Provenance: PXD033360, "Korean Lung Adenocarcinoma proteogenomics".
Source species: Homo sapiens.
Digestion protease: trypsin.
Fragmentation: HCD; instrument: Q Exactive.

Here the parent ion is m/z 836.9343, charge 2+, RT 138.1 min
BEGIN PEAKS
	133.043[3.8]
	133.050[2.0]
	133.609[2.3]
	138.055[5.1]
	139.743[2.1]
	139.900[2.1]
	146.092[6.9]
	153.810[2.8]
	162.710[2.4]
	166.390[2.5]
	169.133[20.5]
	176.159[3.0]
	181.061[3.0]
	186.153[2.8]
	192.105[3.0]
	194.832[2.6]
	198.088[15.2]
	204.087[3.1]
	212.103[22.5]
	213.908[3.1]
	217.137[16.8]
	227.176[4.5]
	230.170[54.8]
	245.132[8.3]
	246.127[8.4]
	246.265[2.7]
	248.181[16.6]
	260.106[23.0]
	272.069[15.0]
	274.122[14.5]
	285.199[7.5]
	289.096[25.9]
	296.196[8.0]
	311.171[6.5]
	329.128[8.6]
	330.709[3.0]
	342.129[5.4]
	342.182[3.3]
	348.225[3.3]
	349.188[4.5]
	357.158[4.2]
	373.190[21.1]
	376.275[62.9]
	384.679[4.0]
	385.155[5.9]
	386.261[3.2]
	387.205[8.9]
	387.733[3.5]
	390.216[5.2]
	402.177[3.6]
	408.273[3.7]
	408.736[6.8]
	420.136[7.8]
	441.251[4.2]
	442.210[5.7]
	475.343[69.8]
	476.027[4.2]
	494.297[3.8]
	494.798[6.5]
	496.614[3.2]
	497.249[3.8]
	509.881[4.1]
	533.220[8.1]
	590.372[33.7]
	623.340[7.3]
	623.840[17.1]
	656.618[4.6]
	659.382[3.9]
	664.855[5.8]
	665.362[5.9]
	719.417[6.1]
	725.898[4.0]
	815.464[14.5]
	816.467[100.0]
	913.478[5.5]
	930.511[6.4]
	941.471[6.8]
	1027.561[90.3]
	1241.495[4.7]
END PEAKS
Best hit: LMQC[+57.0215]LPNPEDVK[+229.1629]
Posterior probability: 0.99
Competing matches: n/a
PTMs: carbamidomethylation on C4 and a TMT 6/10/11-plex tag on K12
Formula: C69[13C]4H122N17[15N]O22S2
Intensity explained: 65%
Order taken from the database: L1-M2
Ions assigned: 133.043 C(cam) immonium; 212.103 internal PN; 217.137 a2; 230.170 cleaved tag; 245.132 b2; 246.127 internal C[+57.0215]L-CO; 260.106 internal MQ; 274.122 internal C[+57.0215]L; 289.096 internal QC[+57.0215]; 342.129 internal PED; 373.190 b3; 376.275 y1; 420.136 internal MQC[+57.0215]; 475.343 y2; 533.220 b4; 590.372 y3; 719.417 y4; 816.467 y5; 913.478 y6-NH3; 930.511 y6; 1027.561 y7